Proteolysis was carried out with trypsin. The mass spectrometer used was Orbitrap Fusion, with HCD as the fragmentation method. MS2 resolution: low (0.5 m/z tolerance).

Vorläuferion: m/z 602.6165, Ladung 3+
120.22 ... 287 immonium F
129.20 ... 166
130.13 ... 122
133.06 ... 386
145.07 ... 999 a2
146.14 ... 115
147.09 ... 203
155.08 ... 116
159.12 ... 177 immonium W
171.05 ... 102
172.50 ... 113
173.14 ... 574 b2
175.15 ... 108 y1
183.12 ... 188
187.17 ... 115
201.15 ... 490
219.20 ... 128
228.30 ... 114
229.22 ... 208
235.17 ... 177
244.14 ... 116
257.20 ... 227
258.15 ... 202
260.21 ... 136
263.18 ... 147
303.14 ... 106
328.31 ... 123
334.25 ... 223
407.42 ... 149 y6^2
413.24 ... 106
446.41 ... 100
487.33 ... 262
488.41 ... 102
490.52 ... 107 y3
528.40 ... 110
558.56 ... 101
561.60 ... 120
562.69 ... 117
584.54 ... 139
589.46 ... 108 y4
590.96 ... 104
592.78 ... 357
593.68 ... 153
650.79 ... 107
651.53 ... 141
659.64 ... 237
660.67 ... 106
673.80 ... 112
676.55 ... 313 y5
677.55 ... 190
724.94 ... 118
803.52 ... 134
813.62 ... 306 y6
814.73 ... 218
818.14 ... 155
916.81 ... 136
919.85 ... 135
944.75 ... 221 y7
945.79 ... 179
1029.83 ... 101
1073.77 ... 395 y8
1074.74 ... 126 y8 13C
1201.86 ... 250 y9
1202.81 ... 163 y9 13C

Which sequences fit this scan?
#1 TAADFVQEMHSVWER (confidence 99%)

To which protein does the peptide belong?
Small integral membrane protein 5 (A0A8D1TRJ4), residues 71 to 85; number of other genes with the same peptide: 3.

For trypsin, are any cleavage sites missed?
No missed cleavages.

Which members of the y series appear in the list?
y1, y3, y4, y5, y6, y7, y8 and y9.